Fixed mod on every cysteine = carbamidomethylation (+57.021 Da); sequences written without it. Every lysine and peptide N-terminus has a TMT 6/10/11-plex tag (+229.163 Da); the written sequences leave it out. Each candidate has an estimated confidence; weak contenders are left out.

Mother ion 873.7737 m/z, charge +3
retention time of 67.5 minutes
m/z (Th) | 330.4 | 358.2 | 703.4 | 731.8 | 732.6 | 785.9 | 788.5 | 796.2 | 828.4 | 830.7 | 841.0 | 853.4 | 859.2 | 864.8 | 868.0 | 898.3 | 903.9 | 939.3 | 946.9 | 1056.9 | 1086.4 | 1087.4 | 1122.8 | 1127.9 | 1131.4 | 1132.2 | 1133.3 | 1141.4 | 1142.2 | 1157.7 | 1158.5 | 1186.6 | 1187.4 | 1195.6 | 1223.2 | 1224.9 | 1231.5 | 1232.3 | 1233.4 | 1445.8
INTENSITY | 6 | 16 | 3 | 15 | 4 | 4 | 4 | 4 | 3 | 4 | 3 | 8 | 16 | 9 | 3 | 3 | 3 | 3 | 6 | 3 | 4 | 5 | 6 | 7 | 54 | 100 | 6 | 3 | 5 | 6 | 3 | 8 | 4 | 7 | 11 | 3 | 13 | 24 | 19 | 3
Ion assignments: 703.4 = y12++; 788.5 = y14++; 903.9 = y16++; 1131.4 = y21++; 358.2 = b1; 946.9 = b16++; 1056.9 = b18++; 1223.2 = b21++; 1122.8 = y21-H2O++; 330.4 = a1; 731.8 = y13++ or b12++; 868.0 = precursor-H2O+++
Matches:
1. QPSLSAACLGPEVTTQYGGLYR plus a sodium ion in place of a proton (+21.982 Da), site not determined (confidence 40%)
Precursor neutral mass: 2618.299 Da

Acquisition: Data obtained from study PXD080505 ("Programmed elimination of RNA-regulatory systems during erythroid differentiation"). Species listed for the study: Homo sapiens and Mus musculus. Experimental condition: material: sorted blood reticulocytes; method: TMT multiplexed, SPS-MS3 with FAIMS; fraction: BPRP fraction 06. The protease here was trypsin. Fragmented using CID. Low-resolution MS/MS; allow 0.5 m/z on fragment masses.